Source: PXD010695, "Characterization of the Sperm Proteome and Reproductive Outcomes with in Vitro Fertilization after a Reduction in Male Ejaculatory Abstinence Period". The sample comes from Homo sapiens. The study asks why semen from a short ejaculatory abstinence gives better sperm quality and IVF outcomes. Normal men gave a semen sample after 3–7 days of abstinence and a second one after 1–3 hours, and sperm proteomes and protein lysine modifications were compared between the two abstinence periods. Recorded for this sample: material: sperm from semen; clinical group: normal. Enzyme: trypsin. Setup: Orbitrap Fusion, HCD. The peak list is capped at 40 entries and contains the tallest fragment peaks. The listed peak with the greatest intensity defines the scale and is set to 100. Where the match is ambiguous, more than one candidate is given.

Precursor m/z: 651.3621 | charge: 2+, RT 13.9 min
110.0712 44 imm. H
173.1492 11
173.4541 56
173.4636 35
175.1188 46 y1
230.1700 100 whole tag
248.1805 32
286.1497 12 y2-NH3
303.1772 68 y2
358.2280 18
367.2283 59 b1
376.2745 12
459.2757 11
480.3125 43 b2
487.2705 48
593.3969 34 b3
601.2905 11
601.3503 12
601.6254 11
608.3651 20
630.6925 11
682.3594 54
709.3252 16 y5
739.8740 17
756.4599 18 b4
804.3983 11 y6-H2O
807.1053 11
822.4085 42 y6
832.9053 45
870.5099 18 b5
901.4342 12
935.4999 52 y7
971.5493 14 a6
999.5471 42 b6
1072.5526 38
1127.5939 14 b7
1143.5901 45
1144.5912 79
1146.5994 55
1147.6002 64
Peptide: (tmt)-HILYNEQR
Match confidence: 99%
Mods: a TMT 6/10/11-plex tag on the N-terminus; Chemical formula: C55[13C]4H93N16[15N]O16; Theoretical neutral mass: 1300.7091 Da; Mass error: +0.4 ppm; Bonds covered: 7 of 7; Observed mass: 1300.710 Da